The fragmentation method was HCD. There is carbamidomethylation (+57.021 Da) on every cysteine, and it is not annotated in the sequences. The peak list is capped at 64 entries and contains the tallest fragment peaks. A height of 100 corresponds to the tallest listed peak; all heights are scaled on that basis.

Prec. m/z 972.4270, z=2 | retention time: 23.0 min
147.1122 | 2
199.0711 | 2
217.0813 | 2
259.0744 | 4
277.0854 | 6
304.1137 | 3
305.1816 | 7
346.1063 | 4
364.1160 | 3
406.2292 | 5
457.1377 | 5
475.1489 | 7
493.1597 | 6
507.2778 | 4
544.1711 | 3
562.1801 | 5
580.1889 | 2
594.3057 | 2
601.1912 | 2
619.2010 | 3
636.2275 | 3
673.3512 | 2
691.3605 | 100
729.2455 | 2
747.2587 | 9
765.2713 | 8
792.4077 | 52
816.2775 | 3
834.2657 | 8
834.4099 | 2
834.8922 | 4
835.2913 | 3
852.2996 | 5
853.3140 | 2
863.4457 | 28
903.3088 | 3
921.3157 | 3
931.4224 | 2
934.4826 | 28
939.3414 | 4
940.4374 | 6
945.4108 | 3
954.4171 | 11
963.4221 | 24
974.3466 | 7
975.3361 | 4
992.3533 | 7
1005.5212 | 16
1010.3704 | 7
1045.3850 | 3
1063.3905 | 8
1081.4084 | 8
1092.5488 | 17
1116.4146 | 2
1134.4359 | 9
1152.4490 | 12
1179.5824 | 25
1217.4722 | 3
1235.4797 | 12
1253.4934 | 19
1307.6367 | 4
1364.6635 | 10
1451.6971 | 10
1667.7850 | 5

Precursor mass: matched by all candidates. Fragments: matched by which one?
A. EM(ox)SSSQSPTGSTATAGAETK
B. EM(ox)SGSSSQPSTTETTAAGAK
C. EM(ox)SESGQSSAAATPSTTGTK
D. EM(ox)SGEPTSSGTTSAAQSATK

C: EM(ox)SESGQSSAAATPSTTGTK.

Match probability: 99%
Peaks accounted for:
* 147.1122 = y1
* 305.1816 = y3
* 406.2292 = y4
* 507.2778 = y5
* 594.3057 = y6
* 691.3605 = y7
* 792.4077 = y8
* 863.4457 = y9
* 934.4826 = y10
* 1005.5212 = y11
* 1092.5488 = y12
* 1179.5824 = y13
* 1307.6367 = y14
* 1364.6635 = y15
* 1451.6971 = y16
* 277.0854 = b2
* 364.1160 = b3
* 493.1597 = b4
* 580.1889 = b5
* 765.2713 = b7
* 852.2996 = b8
* 939.3414 = b9
* 1010.3704 = b10
* 1081.4084 = b11
* 1152.4490 = b12
* 1253.4934 = b13
* 673.3512 = y7-H2O
* 259.0744 = b2-H2O
* 346.1063 = b3-H2O
* 475.1489 = b4-H2O
* 562.1801 = b5-H2O
* 619.2010 = b6-H2O
* 747.2587 = b7-H2O
* 921.3157 = b9-H2O
* 992.3533 = b10-H2O
* 1063.3905 = b11-H2O
* 1134.4359 = b12-H2O
* 1235.4797 = b13-H2O
* 963.4221 = precursor-H2O++
* 199.0711 = internal-SE-H2O
* 217.0813 = internal-SE
* 304.1137 = internal-SES